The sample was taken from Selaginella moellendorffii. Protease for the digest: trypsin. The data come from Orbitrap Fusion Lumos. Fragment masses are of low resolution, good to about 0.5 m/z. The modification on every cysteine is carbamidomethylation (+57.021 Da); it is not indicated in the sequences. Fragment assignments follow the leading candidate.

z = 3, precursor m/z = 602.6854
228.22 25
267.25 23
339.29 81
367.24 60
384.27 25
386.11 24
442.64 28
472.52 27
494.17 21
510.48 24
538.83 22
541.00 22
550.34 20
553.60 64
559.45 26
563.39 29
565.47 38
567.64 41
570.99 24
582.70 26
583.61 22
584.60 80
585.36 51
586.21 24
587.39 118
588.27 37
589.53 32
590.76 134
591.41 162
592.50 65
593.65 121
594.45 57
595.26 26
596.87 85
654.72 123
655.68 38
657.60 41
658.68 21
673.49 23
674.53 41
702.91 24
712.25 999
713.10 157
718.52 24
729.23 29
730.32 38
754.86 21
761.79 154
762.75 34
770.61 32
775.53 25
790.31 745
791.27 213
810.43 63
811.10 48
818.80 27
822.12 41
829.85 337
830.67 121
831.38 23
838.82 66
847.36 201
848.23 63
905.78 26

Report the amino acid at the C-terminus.
Lysine, written K.

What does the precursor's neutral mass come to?
Neutral mass = 3 × (m/z − 1.00728) = 1805.034 Da.

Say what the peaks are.
b2: 228.22
b4: 384.27
p-H2O^3+: 596.87
y12^2+: 654.72
y13^2+: 712.25
y14^2+: 761.79
y7: 770.61
y15^2+: 790.31
y16^2+: 847.36

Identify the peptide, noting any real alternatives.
{"INGVDVPLDIIGKPLDK": "confident"}

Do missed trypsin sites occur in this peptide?
There are none.